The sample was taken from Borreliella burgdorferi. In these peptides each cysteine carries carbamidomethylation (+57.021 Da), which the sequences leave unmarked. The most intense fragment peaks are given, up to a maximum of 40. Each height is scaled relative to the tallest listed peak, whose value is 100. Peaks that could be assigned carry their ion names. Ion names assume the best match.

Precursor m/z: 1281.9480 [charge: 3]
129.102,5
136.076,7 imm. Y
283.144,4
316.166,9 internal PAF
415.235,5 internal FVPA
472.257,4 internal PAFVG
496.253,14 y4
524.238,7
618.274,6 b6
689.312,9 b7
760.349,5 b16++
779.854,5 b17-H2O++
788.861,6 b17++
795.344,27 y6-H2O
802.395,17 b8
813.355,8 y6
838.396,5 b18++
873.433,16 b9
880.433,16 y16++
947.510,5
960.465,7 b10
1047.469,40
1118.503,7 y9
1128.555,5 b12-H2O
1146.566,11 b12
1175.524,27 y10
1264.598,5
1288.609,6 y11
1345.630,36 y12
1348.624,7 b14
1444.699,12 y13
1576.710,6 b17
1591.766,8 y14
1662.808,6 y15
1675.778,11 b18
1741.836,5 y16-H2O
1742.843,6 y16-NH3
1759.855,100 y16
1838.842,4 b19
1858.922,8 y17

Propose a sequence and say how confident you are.
KSSDAEALASSVSDNGGVYFVPAFVGLGAPHW(ox)DSYAR
Confidence: 0.99
Alternatives: none

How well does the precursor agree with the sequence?
theoretical_mz=1281.9465; error=+1.2 ppm.